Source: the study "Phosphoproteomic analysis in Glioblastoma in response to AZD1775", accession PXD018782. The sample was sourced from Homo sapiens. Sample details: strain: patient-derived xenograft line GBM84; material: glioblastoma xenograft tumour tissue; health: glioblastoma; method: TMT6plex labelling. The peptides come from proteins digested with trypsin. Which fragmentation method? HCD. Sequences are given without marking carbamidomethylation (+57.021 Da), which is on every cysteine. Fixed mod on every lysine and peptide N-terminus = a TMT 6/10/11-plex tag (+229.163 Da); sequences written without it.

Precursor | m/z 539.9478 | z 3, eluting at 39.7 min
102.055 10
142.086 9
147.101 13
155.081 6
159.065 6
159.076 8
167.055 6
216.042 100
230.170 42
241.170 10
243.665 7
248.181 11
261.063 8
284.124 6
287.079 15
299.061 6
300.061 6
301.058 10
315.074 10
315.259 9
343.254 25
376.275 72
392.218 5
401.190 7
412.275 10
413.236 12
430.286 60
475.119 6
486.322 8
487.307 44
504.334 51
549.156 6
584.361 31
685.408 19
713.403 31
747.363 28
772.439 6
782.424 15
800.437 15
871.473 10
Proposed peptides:
1) LSPGESAY(ph)QK 99%
Molecular formula: C63[13C]8H115N14[15N]2O24P; Calculated monoisotopic mass: 1616.8217 Da; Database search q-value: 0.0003; Source protein: Phostensin (PPP1R18, Q6NYC8); Precursor neutral mass: 1616.822 Da; Order taken from the database: P3-G4
Labelled peaks:
102.055 10 Imm-E
142.086 9 unassigned
147.101 13 unassigned
155.081 6 internal PG
159.065 6 unassigned
159.076 8 internal SA
167.055 6 unassigned
216.042 100 Imm-Y(ph)
230.170 42 cleaved tag
241.170 10 unassigned
243.665 7 unassigned
248.181 11 unassigned
261.063 8 unassigned
284.124 6 internal PGE
287.079 15 internal AY(ph)-CO
299.061 6 unassigned
300.061 6 unassigned
301.058 10 unassigned
315.074 10 internal AY(ph)
315.259 9 a1
343.254 25 b1
376.275 72 y1
392.218 5 unassigned
401.190 7 y4-NH3++
412.275 10 b2-H2O
413.236 12 unassigned
430.286 60 b2
475.119 6 unassigned
486.322 8 y2-H2O
487.307 44 y2-NH3
504.334 51 y2
549.156 6 unassigned
584.361 31 b4
685.408 19 a5
713.403 31 b5
747.363 28 y3
772.439 6 a6
782.424 15 b6-H2O
800.437 15 b6
871.473 10 b7